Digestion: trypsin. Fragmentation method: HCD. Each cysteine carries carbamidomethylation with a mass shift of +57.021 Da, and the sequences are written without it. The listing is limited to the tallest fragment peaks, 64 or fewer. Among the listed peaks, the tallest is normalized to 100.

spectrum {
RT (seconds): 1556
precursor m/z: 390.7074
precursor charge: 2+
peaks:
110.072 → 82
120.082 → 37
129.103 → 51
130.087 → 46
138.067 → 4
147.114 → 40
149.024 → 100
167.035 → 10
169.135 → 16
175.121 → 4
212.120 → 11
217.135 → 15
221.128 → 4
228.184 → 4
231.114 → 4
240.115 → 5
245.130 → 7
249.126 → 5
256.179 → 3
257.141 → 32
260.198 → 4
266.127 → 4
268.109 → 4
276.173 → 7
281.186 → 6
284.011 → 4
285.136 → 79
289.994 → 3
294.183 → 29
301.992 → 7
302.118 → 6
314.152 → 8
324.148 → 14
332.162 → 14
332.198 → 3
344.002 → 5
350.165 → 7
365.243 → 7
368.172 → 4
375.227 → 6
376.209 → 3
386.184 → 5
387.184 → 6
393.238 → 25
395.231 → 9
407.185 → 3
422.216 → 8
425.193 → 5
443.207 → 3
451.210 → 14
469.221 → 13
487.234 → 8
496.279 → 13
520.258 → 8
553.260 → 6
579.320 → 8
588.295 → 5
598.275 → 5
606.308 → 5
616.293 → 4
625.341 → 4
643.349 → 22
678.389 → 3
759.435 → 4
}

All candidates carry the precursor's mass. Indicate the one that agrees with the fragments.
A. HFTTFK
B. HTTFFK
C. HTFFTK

A

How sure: 0.99
Fragment annotation:
m/z 110.072: Imm-H
m/z 285.136: b(2)
m/z 129.103: y(1)-H2O
m/z 130.087: y(1)-NH3
m/z 147.114: y(1)
m/z 120.082: Imm-F
m/z 257.141: a(2)
m/z 294.183: y(2)
m/z 643.349: y(5)
m/z 469.221: b(4)-H2O
m/z 496.279: y(4)
m/z 395.231: y(3)
m/z 487.234: b(4)
m/z 276.173: y(2)-H2O
m/z 249.126: int. FT
m/z 386.184: b(3)
m/z 231.114: int. FT-H2O
m/z 625.341: y(5)-H2O
m/z 616.293: b(5)-H2O
m/z 221.128: int. FT-CO
m/z 368.172: b(3)-H2O